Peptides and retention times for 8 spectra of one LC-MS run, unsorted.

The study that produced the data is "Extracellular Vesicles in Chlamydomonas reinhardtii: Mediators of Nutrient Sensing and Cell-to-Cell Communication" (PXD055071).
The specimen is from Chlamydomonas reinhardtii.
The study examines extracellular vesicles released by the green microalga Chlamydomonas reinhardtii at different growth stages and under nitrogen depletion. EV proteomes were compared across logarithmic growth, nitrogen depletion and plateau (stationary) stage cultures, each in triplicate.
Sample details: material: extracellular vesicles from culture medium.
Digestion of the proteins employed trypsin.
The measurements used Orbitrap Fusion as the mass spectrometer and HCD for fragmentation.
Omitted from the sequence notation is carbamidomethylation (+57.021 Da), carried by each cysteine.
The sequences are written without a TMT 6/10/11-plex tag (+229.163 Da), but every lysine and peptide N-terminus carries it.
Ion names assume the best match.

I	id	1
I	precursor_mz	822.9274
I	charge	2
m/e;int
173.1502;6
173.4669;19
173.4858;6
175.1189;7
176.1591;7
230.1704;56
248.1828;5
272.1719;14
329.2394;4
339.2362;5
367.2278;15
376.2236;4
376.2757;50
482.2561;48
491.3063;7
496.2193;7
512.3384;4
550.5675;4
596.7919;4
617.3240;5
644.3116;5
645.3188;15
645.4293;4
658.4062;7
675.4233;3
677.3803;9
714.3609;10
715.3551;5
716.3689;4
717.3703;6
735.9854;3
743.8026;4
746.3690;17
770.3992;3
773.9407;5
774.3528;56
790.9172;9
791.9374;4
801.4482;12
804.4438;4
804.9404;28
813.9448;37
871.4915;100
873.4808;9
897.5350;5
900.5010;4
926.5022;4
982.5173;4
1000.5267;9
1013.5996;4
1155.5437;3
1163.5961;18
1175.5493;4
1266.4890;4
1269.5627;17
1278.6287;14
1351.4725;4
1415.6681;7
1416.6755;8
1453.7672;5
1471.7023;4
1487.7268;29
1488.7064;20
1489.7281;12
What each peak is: 230.1704 tag ion, 339.2362 a1, 367.2278 b1, 376.2757 y1, 482.2561 b2, 491.3063 y2, 496.2193 PPWD internal, 617.3240 a3, 645.3188 b3, 677.3803 y3, 746.3690 a4, 774.3528 b4, 871.4915 y5, 982.5173 y6-H2O, 1000.5267 y6, 1163.5961 y7, 1269.5627 b8, 1278.6287 y8
Top hit: HDYEPPWDK
Match probability: 0.99
RT: 19.1 min

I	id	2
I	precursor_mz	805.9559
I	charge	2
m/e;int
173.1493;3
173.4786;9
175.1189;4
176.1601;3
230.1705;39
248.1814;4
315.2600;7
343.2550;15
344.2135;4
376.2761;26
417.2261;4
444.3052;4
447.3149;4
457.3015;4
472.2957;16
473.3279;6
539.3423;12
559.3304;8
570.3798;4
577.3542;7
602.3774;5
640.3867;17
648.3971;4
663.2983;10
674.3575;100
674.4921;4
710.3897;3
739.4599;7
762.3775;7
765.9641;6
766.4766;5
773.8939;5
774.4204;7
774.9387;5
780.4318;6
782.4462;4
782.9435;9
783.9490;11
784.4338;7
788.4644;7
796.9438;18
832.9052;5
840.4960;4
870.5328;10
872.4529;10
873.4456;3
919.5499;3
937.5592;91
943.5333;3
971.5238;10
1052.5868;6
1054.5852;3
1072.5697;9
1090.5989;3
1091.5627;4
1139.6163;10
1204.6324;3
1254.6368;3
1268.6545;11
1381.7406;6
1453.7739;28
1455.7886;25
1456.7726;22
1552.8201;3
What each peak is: 230.1705 tag ion, 315.2600 a1, 343.2550 b1, 376.2761 y1, 444.3052 a2, 472.2957 b2, 539.3423 y2, 559.3304 b3, 640.3867 y3, 674.3575 b4, 739.4599 y4, 796.9438 precursor-H2O++, 840.4960 y5, 872.4529 b6, 919.5499 y6-H2O, 937.5592 y6, 943.5333 a7, 971.5238 b7, 1052.5868 y7, 1072.5697 b8, 1139.6163 y8, 1268.6545 y9
Top hit: LESDPTVTYK
Match probability: 0.99
RT: 19.3 min

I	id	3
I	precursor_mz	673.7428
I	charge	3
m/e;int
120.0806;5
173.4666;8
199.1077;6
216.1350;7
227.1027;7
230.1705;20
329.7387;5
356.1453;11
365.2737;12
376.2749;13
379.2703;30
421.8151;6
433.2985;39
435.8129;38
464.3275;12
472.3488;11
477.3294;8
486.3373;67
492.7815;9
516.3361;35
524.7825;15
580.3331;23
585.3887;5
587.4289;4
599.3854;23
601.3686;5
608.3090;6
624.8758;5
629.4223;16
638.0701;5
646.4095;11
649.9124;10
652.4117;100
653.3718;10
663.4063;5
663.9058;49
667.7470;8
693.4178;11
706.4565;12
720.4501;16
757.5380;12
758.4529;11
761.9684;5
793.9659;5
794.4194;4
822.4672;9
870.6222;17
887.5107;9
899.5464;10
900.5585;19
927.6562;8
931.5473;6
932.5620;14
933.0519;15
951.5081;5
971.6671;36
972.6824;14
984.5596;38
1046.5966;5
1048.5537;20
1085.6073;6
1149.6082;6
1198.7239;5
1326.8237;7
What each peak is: 199.1077 TP internal, 227.1027 PE internal, 230.1705 tag ion, 329.7387 b2++, 356.1453 PEE internal, 376.2749 y1, 379.2703 b3++, 433.2985 y2, 435.8129 b4++, 477.3294 b5-H2O++, 486.3373 b5++, 492.7815 y7-CH4SO++, 516.3361 y3-CH4SO, 524.7825 y7++, 580.3331 y3, 587.4289 b1, 599.3854 b7++, 629.4223 y4-CH4SO, 652.4117 precursor-CH4SO+++, 663.9058 b8++, 667.7470 precursor-H2O+++, 693.4178 y4, 720.4501 b9++, 757.5380 b3, 793.9659 b10++, 822.4672 y5, 870.6222 b4, 887.5107 y6-CH4SO, 951.5081 y6, 971.6671 b5, 984.5596 y7-CH4SO, 1048.5537 y7, 1085.6073 y8-CH4SO, 1149.6082 y8
Top hit: KAVLTPEEIM[Oxidation]GK
Match probability: 0.99
RT: 21.8 min

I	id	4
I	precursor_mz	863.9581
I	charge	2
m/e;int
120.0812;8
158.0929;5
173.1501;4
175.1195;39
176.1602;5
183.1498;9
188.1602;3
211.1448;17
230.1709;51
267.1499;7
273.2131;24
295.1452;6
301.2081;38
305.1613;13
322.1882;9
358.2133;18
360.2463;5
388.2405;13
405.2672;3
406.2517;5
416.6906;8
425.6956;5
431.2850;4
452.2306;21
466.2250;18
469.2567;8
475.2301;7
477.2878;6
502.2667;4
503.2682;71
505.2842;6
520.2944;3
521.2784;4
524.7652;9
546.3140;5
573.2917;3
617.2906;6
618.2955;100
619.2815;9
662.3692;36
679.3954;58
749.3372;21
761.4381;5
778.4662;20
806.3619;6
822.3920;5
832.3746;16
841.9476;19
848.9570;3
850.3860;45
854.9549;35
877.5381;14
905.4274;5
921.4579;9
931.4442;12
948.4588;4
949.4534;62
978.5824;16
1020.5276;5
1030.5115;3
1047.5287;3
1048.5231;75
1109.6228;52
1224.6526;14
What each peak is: 120.0812 Imm-F, 158.0929 y1-NH3, 175.1195 y1, 183.1498 PL-CO internal, 211.1448 PL internal, 230.1709 tag ion, 267.1499 FF-CO internal, 273.2131 a1, 295.1452 FF internal, 301.2081 b1, 305.1613 y2-NH3, 322.1882 y2, 358.2133 PLF internal, 360.2463 a2, 388.2405 b2, 452.2306 y3-NH3, 469.2567 y3, 503.2682 b3, 505.2842 PLFF internal, 546.3140 y9-H2O++, 618.2955 b4, 662.3692 y5-NH3, 679.3954 y5, 749.3372 b5, 761.4381 y6-NH3, 778.4662 y6, 822.3920 a6, 832.3746 b6-H2O, 850.3860 b6, 854.9549 precursor-H2O++, 877.5381 y7, 921.4579 a7, 931.4442 b7-H2O, 949.4534 b7, 978.5824 y8, 1020.5276 a8, 1030.5115 b8-H2O, 1048.5231 b8, 1109.6228 y9, 1224.6526 y10
Top hit: ASDDMTVVPLFFR
Match probability: 0.99
RT: 35.0 min

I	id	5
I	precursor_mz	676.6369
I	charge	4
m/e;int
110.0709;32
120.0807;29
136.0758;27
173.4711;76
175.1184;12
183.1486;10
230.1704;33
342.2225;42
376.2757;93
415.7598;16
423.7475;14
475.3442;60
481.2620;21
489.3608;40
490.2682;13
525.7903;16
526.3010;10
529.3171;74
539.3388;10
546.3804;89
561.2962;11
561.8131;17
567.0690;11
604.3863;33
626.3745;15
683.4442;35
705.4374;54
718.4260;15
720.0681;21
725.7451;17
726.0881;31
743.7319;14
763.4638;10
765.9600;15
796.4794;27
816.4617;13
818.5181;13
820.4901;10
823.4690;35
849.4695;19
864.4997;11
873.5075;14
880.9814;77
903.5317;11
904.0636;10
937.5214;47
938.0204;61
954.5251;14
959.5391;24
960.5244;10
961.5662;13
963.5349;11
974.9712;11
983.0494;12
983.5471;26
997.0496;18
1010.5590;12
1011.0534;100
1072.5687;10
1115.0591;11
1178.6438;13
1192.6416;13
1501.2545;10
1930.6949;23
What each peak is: 110.0709 Imm-H, 120.0807 Imm-F, 136.0758 Imm-Y, 230.1704 tag ion, 342.2225 y4++, 376.2757 y1, 415.7598 y5++, 475.3442 y2, 529.3171 b3, 546.3804 y3, 626.3745 b4, 683.4442 y4, 720.0681 b15+++, 725.7451 y15+++, 743.7319 b16+++, 765.9600 b10++, 796.4794 b6, 823.4690 b11++, 864.4997 y11-NH3++, 880.9814 b12++, 937.5214 b13++, 938.0204 b13++ iso1, 954.5251 y12++, 959.5391 b7, 983.0494 y13++, 983.5471 y13++ iso1, 1011.0534 b14++
Top hit: LADPLGYVDKDDLFHAVK
Match probability: 0.99
RT: 33.4 min

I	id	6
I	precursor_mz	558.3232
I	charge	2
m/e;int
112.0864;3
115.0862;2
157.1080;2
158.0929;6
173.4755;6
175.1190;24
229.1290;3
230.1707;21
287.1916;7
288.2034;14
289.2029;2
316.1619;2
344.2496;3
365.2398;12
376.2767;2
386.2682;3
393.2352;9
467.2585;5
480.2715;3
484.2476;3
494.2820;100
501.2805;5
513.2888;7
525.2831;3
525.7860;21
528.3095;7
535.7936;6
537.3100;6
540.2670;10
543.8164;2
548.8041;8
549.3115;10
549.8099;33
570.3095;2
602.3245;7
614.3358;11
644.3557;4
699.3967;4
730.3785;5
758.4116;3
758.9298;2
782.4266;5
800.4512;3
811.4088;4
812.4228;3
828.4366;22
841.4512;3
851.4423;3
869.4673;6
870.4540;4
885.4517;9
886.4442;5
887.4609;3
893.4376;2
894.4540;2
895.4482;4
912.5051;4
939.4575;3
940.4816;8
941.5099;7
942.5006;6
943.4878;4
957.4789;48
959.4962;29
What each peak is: 112.0864 Imm-R-NH3, 157.1080 y1-H2O, 158.0929 y1-NH3, 175.1190 y1, 230.1707 tag ion, 288.2034 y2, 386.2682 b1, 549.3115 precursor-H2O++, 549.8099 precursor-NH3++, 699.3967 b4, 730.3785 y6, 811.4088 b5-NH3, 828.4366 b5, 941.5099 b6
Top hit: RSPEELR
Match probability: 0.90
RT: 6.2 min

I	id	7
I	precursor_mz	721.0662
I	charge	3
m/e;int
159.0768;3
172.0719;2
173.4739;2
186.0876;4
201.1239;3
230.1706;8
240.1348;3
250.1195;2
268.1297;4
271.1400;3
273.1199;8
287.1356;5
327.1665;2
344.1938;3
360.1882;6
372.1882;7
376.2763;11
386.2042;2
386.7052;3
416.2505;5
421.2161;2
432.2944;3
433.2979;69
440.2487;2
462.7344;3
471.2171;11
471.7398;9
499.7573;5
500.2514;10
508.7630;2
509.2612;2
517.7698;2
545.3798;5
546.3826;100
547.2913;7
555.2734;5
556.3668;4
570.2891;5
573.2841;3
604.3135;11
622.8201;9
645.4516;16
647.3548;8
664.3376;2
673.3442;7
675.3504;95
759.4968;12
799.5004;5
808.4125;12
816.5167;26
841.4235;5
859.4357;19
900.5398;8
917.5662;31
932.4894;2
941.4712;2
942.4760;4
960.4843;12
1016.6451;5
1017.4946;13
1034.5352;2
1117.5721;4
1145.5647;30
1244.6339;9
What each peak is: 159.0768 TG internal, 172.0719 GN internal, 186.0876 GQ internal, 201.1239 VT internal, 230.1706 tag ion, 271.1400 GNV internal, 273.1199 TGN internal, 287.1356 TGQ internal, 372.1882 VTGN internal, 376.2763 y1, 386.2042 TGQV internal, 416.2505 b1, 433.2979 y2, 546.3826 y3, 547.2913 b2, 570.2891 PSTGQV internal, 604.3135 b3, 645.4516 y4, 647.3548 a4, 675.3504 b4, 759.4968 y5, 816.5167 y6, 841.4235 b6-H2O, 859.4357 b6, 900.5398 y7-NH3, 917.5662 y7, 932.4894 a7, 942.4760 b7-H2O, 960.4843 b7, 1117.5721 a9, 1145.5647 b9, 1244.6339 b10
Top hit: WMGAPSTGQVTGNVLGK
Match probability: 0.99
RT: 28.4 min

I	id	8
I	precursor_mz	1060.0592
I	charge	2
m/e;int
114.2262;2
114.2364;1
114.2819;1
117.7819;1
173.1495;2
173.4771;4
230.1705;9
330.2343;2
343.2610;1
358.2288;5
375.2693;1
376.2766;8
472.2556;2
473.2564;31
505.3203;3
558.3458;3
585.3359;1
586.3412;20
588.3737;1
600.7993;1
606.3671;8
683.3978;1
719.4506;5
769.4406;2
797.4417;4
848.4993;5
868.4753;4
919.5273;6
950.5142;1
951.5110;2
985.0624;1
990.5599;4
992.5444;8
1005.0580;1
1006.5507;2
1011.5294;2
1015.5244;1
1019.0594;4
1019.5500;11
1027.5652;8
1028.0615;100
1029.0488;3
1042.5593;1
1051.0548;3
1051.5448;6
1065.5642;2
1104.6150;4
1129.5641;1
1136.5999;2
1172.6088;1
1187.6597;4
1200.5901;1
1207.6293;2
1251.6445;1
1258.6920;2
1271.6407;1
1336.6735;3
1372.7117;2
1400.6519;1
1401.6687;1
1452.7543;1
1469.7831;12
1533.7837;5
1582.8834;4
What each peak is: 230.1705 tag ion, 330.2343 a1, 358.2288 b1, 376.2766 y1, 473.2564 b2, 505.3203 y2, 558.3458 a3, 586.3412 b3, 606.3671 y3, 683.3978 b4, 719.4506 y4, 769.4406 a5, 797.4417 b5, 848.4993 y5, 868.4753 b6, 919.5273 y6, 951.5110 b7-CH4SO, 990.5599 y7, 1015.5244 b7, 1028.0615 precursor-CH4SO++, 1051.0548 precursor-H2O++, 1051.5448 precursor-NH3++, 1104.6150 y8, 1129.5641 b8, 1136.5999 b9-CH4SO, 1200.5901 b9, 1207.6293 b10-CH4SO, 1251.6445 y9, 1258.6920 y10-CH4SO, 1271.6407 b10, 1336.6735 b11-CH4SO, 1400.6519 b11, 1469.7831 y12-CH4SO, 1533.7837 y12
Top hit: QDLPNAM[Oxidation]NAAEITEK
Match probability: 0.99
RT: 20.6 min